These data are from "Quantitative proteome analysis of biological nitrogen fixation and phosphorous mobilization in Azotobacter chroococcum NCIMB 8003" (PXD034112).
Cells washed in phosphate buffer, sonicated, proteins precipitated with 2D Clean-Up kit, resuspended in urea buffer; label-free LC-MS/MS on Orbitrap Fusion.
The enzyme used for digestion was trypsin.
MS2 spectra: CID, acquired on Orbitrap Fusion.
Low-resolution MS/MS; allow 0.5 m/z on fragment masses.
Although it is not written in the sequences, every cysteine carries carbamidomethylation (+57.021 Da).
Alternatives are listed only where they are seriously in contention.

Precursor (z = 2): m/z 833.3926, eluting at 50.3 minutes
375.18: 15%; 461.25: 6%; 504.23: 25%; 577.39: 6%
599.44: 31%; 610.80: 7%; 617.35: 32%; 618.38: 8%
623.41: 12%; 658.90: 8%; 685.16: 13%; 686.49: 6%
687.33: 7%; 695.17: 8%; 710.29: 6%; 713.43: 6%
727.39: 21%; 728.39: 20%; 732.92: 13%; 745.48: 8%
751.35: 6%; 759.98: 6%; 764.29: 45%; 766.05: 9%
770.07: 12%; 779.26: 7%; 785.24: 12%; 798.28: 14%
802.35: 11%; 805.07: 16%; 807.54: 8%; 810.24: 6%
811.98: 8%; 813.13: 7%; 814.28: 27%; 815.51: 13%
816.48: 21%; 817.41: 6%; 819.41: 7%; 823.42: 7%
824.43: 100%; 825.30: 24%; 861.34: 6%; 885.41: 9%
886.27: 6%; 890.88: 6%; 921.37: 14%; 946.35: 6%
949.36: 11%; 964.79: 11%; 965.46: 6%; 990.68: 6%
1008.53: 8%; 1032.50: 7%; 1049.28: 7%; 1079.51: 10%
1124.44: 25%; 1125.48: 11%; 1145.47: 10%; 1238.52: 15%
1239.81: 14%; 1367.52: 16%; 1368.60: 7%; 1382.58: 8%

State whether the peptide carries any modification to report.
No, none to report.

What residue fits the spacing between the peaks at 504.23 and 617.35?
gap=113.12; residue=leucine or isoleucine (L/I); residue mass=113.08

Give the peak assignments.
y3 +AER	375.18
y4 +E	504.23
y5 +L	617.35
y6 +F	764.29
y9 +CEA	1124.44
y10 +N	1238.52
y11 +E	1367.52
b9	1049.28
y8-H2O	946.35
b6-NH3	685.16
b7-NH3	814.28
b8-NH3	885.41
b9-NH3	1032.50
b10-NH3	1145.47
p-H2O++	824.43
y5 isotope	618.38
b8-NH3 isotope	886.27
y9 isotope	1125.48
y11 isotope	1368.60

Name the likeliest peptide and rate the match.
QAVENCEAFLEAER
Confidence: 99%

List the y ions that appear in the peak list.
y3, y4, y5, y6, y9, y10 and y11.